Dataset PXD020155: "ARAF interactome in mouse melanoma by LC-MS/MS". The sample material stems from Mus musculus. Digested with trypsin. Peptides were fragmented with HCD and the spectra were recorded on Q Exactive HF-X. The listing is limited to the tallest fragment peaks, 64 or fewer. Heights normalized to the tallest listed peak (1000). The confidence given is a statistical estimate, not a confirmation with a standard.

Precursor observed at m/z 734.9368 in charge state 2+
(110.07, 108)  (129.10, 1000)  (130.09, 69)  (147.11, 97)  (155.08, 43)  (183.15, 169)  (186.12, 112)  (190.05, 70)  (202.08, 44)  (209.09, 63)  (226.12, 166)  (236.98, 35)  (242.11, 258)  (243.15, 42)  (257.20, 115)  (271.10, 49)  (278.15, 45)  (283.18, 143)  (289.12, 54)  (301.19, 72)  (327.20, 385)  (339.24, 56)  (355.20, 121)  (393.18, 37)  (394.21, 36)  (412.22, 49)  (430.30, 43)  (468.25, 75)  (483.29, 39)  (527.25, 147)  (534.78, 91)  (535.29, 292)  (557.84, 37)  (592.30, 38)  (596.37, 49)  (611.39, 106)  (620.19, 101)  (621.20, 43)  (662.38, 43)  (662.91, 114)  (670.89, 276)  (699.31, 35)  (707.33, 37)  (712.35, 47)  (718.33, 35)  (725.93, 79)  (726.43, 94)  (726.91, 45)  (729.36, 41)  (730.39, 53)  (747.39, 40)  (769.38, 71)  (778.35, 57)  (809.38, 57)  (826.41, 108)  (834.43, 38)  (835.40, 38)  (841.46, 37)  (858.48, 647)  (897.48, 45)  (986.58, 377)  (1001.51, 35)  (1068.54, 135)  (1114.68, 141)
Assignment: SGPIKKPVLRDMK (99%)
Formula: C65H117N19O17S | Calculated monoisotopic mass: 1467.8596 Da | Precursor mass error: -0.3 ppm | Cleavages seen: 8 of 12 | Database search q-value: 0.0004 | Protein match: Protein PRRC2C (Prrc2c, Q3TLH4) | Protein positions: 988-1000 | Organism: Mus musculus | Measured neutral mass: 1467.859 Da | Order taken from the database: S1-G2, P7-R10
Assigned peaks:
(110.07, 108) [?]  (129.10, 1000) [y1-H2O]  (130.09, 69) [y1-NH3]  (147.11, 97) [y1]  (155.08, 43) [?]  (183.15, 169) [?]  (186.12, 112) [?]  (190.05, 70) [?]  (202.08, 44) [?]  (209.09, 63) [?]  (226.12, 166) [?]  (236.98, 35) [?]  (242.11, 258) [b3]  (243.15, 42) [?]  (257.20, 115) [?]  (271.10, 49) [?]  (278.15, 45) [y2]  (283.18, 143) [?]  (289.12, 54) [?]  (301.19, 72) [?]  (327.20, 385) [a4]  (339.24, 56) [internal PIK]  (355.20, 121) [b4]  (393.18, 37) [y3]  (394.21, 36) [?]  (412.22, 49) [?]  (430.30, 43) [?]  (468.25, 75) [?]  (483.29, 39) [b5]  (527.25, 147) [?]  (534.78, 91) [?]  (535.29, 292) [?]  (557.84, 37) [y9++]  (592.30, 38) [?]  (596.37, 49) [b11++]  (611.39, 106) [b6]  (620.19, 101) [?]  (621.20, 43) [?]  (662.38, 43) [?]  (662.91, 114) [y11++]  (670.89, 276) [?]  (699.31, 35) [?]  (707.33, 37) [?]  (712.35, 47) [?]  (718.33, 35) [?]  (725.93, 79) [parent-H2O++]  (726.43, 94) [parent-NH3++]  (726.91, 45) [?]  (729.36, 41) [?]  (730.39, 53) [?]  (747.39, 40) [?]  (769.38, 71) [?]  (778.35, 57) [?]  (809.38, 57) [?]  (826.41, 108) [?]  (834.43, 38) [?]  (835.40, 38) [?]  (841.46, 37) [y7-NH3]  (858.48, 647) [y7]  (897.48, 45) [?]  (986.58, 377) [y8]  (1001.51, 35) [?]  (1068.54, 135) [?]  (1114.68, 141) [y9]